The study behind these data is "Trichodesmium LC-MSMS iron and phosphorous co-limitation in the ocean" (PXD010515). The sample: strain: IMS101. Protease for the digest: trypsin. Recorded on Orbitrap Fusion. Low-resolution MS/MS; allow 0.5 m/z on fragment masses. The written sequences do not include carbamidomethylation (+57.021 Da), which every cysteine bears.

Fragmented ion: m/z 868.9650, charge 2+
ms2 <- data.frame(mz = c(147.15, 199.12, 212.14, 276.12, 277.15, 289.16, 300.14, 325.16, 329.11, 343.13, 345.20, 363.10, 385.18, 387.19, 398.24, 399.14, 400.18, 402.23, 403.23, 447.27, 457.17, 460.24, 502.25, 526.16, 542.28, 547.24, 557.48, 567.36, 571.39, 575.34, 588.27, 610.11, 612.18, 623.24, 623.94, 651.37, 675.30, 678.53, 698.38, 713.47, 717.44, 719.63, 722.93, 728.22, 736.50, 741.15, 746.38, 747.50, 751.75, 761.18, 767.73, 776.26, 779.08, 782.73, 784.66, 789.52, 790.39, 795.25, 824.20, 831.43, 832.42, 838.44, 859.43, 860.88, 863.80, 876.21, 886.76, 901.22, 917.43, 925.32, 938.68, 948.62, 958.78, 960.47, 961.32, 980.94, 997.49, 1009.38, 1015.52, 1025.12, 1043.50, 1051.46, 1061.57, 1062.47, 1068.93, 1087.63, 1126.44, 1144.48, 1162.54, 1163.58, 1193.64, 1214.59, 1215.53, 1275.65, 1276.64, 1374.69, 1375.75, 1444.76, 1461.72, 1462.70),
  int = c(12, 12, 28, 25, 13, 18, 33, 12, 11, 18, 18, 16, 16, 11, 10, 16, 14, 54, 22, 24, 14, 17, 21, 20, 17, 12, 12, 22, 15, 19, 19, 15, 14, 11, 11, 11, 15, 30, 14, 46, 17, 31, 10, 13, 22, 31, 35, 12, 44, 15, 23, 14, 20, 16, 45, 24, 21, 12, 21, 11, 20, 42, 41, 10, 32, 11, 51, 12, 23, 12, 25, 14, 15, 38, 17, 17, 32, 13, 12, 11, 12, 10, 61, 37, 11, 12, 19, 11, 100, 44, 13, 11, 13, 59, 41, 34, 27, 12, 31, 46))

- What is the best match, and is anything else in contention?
  M(ox)KSVLTTTIASADLGGR
Confidence: very high, 99%

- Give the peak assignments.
  b2 (276.12) | y3 (289.16) | b3-H2O (345.20) | b3 (363.10) | y4-NH3 (385.18) | y4 (402.23) | a5 (547.24) | b5 (575.34) | y6 (588.27) | y7 (675.30) | y8 (746.38) | y8 13C (747.50) | y9 (859.43) | y10 (960.47) | y10 13C (961.32) | y11-H2O (1043.50) | y11 (1061.57) | y12 (1162.54) | y12 13C (1163.58) | y13 (1275.65) | y13 13C (1276.64) | y14 (1374.69) | y14 13C (1375.75) | y15-NH3 (1444.76) | y15 (1461.72)

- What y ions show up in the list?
  y3, y4, y6, y7, y8, y9, y10, y11, y12, y13, y14 and y15.

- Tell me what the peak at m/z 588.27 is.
  The ion observed at m/z 588.27 is y6. It represents the last 6 residues (ADLGGR), charge 1+.

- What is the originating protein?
  Phycobilisome protein (Tery_0983, Q117G1), residues 1 to 17.